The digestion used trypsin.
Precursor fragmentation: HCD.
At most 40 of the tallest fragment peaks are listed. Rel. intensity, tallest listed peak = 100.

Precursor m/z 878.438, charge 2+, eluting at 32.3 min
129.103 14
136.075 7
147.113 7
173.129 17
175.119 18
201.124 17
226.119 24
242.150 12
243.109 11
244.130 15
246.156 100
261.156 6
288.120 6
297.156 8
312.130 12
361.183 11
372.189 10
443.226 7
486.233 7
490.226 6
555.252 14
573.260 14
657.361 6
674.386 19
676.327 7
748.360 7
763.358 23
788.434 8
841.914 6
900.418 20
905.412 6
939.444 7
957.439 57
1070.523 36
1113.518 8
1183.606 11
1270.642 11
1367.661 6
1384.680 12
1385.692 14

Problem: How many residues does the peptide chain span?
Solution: A total of 16 residues.

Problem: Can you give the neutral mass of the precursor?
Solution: Multiplying (m/z − 1.00728) by 2 gives a neutral mass of 1754.861 Da.

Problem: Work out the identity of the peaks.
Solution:
- 246.16: y2
- 957.44: y9
- 1070.52: y10
- 226.12: b2-H2O
- 763.36: y7
- 900.42: y8
- 175.12: y1
- 201.12: internal SL
- 173.13: internal SL-CO
- 244.13: b2
- 1385.69: y13 iso1
- 573.26: b5
- 555.25: b5-H2O
- 242.15: internal IQ
- 1384.68: y13
- 312.13: internal HSS
- 361.18: y3
- 1183.61: y11
- 1270.64: y12
- 243.11: internal QN
- 372.19: b3
- 443.23: internal IQNS
- 676.33: y6
- 748.36: y14-NH3^2
- 486.23: b4
- 490.23: y4
- 1367.66: y13-NH3

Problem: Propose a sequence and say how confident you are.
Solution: [Carbamyl]-SIQNSLLGHSSVEDAR
Chance of being right: 99%
Runners-up: none close